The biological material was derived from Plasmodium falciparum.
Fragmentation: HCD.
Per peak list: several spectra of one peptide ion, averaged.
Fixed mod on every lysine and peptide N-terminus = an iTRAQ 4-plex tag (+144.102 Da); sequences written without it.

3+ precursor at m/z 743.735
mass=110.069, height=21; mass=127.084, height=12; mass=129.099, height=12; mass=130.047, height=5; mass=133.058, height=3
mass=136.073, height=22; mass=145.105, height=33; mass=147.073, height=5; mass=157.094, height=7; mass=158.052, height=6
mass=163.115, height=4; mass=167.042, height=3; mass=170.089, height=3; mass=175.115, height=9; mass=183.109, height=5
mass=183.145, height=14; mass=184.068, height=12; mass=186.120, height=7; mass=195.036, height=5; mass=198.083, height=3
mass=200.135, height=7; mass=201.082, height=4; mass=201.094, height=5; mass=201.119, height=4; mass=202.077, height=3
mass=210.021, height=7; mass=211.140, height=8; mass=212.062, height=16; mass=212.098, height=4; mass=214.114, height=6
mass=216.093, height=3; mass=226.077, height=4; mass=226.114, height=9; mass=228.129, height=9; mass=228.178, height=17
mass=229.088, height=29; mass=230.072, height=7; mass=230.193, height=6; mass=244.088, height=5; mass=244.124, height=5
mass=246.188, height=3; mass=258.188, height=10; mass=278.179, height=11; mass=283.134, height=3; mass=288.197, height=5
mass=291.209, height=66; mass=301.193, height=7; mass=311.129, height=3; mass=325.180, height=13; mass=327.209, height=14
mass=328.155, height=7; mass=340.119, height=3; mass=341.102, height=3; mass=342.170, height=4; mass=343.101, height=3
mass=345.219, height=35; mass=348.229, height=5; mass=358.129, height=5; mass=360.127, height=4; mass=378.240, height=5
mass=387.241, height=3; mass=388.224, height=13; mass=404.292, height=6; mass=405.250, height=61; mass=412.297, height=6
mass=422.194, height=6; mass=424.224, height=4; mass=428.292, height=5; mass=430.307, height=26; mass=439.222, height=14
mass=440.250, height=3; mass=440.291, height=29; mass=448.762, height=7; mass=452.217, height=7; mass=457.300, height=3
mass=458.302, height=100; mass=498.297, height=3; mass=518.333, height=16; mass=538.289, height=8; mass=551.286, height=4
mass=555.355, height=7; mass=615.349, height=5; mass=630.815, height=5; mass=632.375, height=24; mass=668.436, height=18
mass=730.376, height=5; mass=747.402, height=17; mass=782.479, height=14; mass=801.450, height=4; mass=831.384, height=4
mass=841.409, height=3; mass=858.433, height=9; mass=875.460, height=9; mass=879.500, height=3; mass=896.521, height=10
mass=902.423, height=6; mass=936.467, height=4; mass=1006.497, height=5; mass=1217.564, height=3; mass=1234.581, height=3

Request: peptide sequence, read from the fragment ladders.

Converting the precursor at m/z 743.735 (3+) to neutral mass gives 2228.183 Da.

y fragments, read from the C-terminus, starting with one water and one proton (19.018):
y1 291.209: +272.191 = K(+144.10)
y2 405.250: +114.041 = N
y3 518.333: +113.083 = L/I
y4 632.375: +114.042 = N
y5 747.402: +115.027 = D
y6 875.460: +128.058 = Q
y7 1006.497: +131.037 = M
y9 1234.581: +228.084 = a gap that may be M + P, or N + N (this step gives no order)
Taking the last y ion from MH+ leaves 994.61 = a gap (residues unknown)

For the b series, read from the N-terminus and start from a proton (1.007):
b1 258.188: +257.181 = L/I with the terminal +144.10
b2 345.219: +87.031 = S
b3 458.302: +113.083 = L/I
b4 555.355: +97.053 = P
b5 668.436: +113.081 = L/I
b6 782.479: +114.043 = N
b7 896.521: +114.042 = N

Given the precursor mass, the b ion at 896.521 and the y ion at 1234.581 break bonds that are 99.10 apart: V

From these steps alone: LSLPLNNV(228.084 Da)MQDNLNK. L = Leu or Ile.

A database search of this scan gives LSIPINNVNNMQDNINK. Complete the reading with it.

NN accounts for the 228.084 gap (calc. 228.086).
Calculated mass 2228.183 Da; observed 2228.183 Da.

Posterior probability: 0.99
Interpreted peaks: tag ion 145.105, internal SI-H2O 183.109, internal IP-CO 183.145, internal NV-CO 186.120, internal IN-CO 200.135, internal NN-CO 201.094, internal SI 201.119, internal DN-CO 202.077, internal IP 211.140, internal NV 214.114, internal QD-CO 216.093, internal IN 228.129, internal NN 229.088, internal DN 230.072, a1 230.193, internal QD 244.088, b1 258.188, y1 291.209, internal PIN 325.180, b2-H2O 327.209, internal NNV 328.155, internal INN 342.170, b2 345.219, internal QDN 358.129, internal NNM 360.127, y2-H2O 387.241, y2-NH3 388.224, y2 405.250, a3 430.307, internal PINN 439.222, b3-H2O 440.291, b3 458.302, y3 518.333, internal PINNV 538.289, b4 555.355, y4-NH3 615.349, y4 632.375, b5 668.436, y5-NH3 730.376, y5 747.402, b6 782.479, y6-NH3 858.433, y6 875.460, b7-NH3 879.500, b7 896.521, y7 1006.497, y9-NH3 1217.564, y9 1234.581